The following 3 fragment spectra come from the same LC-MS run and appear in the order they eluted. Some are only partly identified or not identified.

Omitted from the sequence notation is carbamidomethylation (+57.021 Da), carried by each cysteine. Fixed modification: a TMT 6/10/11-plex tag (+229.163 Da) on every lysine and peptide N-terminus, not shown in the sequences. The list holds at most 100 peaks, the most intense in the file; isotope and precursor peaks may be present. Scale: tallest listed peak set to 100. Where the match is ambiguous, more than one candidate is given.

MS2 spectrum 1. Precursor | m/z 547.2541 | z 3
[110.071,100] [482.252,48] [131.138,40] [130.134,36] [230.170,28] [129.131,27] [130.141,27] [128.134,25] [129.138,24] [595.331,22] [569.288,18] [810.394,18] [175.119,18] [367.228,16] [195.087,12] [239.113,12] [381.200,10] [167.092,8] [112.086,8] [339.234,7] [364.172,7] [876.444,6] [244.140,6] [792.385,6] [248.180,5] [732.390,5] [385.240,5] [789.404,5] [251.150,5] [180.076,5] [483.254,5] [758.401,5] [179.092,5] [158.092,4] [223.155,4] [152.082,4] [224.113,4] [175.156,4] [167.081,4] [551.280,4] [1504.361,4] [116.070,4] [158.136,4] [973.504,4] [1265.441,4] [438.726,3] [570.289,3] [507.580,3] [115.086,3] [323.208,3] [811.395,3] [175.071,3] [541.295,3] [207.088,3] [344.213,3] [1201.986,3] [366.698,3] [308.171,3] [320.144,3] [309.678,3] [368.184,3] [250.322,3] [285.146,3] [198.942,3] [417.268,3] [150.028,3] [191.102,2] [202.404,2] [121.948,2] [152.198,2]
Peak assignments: none made
Best match: none found

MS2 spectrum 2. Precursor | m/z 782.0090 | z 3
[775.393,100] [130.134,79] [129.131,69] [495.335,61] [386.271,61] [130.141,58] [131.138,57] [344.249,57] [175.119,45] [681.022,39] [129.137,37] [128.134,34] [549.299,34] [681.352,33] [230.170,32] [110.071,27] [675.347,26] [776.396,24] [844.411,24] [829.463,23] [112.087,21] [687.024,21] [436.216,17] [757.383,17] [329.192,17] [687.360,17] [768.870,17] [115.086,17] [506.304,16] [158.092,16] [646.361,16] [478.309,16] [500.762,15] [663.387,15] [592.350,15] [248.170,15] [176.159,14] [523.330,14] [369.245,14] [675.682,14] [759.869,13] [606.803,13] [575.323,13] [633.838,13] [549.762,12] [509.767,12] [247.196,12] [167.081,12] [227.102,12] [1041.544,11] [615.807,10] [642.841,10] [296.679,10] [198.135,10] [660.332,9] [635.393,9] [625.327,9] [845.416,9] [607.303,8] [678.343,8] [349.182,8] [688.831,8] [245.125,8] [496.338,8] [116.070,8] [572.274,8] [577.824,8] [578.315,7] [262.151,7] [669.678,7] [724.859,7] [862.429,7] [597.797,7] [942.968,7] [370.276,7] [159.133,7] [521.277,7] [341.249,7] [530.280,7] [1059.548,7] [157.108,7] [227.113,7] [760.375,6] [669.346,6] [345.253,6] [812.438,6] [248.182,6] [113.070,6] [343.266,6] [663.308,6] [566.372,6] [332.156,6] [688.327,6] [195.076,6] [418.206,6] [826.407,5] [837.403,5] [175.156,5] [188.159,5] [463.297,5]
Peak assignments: none made
Best match: not identified

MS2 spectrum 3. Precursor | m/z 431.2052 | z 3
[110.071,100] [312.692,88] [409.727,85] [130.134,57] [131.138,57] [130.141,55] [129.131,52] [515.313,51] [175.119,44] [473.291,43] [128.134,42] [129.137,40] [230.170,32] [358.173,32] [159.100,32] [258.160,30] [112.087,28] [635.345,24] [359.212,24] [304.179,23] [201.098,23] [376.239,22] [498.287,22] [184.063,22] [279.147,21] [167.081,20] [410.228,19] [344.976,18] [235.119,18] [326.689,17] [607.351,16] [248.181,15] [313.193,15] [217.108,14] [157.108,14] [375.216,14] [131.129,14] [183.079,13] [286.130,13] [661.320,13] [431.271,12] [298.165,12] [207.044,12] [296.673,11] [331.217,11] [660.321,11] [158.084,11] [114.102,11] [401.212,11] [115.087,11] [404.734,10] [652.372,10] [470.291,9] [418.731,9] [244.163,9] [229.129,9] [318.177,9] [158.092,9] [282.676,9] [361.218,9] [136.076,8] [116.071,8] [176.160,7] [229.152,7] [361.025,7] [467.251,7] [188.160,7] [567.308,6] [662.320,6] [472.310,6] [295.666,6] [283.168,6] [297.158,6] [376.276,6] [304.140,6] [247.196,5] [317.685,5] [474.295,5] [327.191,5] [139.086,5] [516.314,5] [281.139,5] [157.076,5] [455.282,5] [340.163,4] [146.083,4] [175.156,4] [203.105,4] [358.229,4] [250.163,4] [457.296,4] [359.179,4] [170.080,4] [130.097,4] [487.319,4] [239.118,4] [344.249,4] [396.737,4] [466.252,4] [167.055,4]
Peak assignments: none made
Best match: none found

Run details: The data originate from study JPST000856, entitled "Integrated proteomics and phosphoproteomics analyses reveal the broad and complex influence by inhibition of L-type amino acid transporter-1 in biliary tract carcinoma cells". Sample species: Homo sapiens. Sample details: strain: KKU-100; material: biliary tract cancer cells; extract: IMAC phosphopeptide enrichment. Peptides were generated by digestion with trypsin. Acquisition instrument: Q Exactive.